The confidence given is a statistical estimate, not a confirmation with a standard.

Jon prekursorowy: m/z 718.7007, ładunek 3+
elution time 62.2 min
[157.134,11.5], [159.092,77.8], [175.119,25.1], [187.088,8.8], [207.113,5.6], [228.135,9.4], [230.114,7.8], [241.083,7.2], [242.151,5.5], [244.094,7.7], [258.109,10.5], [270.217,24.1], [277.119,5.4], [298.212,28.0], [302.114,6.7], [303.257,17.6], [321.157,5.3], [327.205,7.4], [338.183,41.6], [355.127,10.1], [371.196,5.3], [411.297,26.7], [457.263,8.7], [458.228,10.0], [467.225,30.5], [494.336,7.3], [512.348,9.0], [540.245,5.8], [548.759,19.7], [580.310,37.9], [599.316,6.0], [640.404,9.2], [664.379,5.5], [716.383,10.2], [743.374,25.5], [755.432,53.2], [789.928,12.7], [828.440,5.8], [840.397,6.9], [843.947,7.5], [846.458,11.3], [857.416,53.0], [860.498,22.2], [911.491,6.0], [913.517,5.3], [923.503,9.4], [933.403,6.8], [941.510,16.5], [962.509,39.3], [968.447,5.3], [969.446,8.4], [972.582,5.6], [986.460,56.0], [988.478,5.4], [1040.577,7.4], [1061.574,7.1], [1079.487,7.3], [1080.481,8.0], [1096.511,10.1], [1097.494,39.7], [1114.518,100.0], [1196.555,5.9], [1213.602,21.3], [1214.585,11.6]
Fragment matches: y8 = 1114.518, W immonium = 159.092, y7 = 986.460, b6 = 755.432, y6 = 857.416, y2 = 338.183, y8-NH3 = 1097.494, y4 = 580.310, y3 = 467.225, b2 = 298.212, b3 = 411.297, y5 = 743.374, y1 = 175.119, a2 = 270.217, y8-H2O^2 = 548.759, b7 = 941.510, a1 = 157.134, int. QE = 258.109, y8-H2O = 1096.511, int. LTQD = 458.228, int. VQ = 228.135, b7-H2O = 923.503, b5 = 640.404, b4 = 512.348, int. TQ = 230.114, int. QD = 244.094, b8 = 1040.577, b4-H2O = 494.336, y6-NH3 = 840.397, int. DW = 302.114, y9-NH3 = 1196.555, a7 = 913.517, y2-NH3 = 321.157, y7-H2O = 968.447
Best candidate: K[Propionyl]LLTQDWVQENYLEYR
How sure: moderate, 65%
Next best: [Propionyl]-KLLTQDWVQENYLEYR (very weak, 25%)
Localization is not certain.
Precursor neutral mass: 2153.080 Da

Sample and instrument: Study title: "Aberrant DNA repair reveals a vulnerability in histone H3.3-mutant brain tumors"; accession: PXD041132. Species: Homo sapiens. Experimental condition: strain: U2OS; material: cells (histone gel bands from total extract). Digested with trypsin. Fragmentation was carried out by HCD, with Q Exactive HF as the instrument.